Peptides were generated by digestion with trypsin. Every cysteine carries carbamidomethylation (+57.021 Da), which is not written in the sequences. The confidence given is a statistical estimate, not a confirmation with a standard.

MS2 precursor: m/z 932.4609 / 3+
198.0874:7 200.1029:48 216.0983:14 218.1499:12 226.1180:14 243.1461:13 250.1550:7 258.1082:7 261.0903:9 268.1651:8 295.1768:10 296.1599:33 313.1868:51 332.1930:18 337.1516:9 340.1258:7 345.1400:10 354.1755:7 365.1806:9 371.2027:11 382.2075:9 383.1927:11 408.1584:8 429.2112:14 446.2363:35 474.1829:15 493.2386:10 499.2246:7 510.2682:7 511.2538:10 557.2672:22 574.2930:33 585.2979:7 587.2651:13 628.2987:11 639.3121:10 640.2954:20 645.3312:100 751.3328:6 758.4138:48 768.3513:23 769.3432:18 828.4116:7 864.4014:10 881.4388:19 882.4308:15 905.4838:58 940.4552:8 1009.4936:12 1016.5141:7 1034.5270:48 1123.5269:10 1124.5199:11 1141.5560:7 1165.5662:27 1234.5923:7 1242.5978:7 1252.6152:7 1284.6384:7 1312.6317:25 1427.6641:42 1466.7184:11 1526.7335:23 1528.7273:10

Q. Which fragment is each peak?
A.
218.15 → y2+
332.19 → y3+
446.24 → y4+
574.29 → y5+
645.33 → y6+
758.41 → y7+
905.48 → y8+
1034.53 → y9+
1165.57 → y10+
1312.63 → y11+
1427.66 → y12+
1526.73 → y13+
200.10 → b2+
313.19 → b3+
1141.56 → b10+
429.21 → y4-NH3+
557.27 → y5-NH3+
628.30 → y6-NH3+
1016.51 → y9-H2O+
940.46 → y16-NH3++
295.18 → b3-H2O+
296.16 → b3-NH3+
382.21 → b4-H2O+
383.19 → b4-NH3+
510.27 → b5-H2O+
511.25 → b5-NH3+
639.31 → b6-H2O+
640.30 → b6-NH3+
768.35 → b7-H2O+
769.34 → b7-NH3+
1009.49 → b9-H2O+
1124.52 → b10-NH3+
1252.62 → b11-NH3+
1466.72 → b13-NH3+
198.09 → int(SQ-H2O)
216.10 → int(SQ)
243.15 → int(NK)
258.11 → int(QE)
261.09 → int(ME)
345.14 → int(SQE)
371.20 → int(QNK)
408.16 → int(FME)
474.18 → int(SQEE)

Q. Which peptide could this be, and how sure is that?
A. QALSQEEIQNKVDFMEFLAQNNAK [very strong, 99%]

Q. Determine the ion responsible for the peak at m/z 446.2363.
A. At m/z 446.2363 the ion is y4+, which denotes the last 4 residues (NNAK), charge 1+.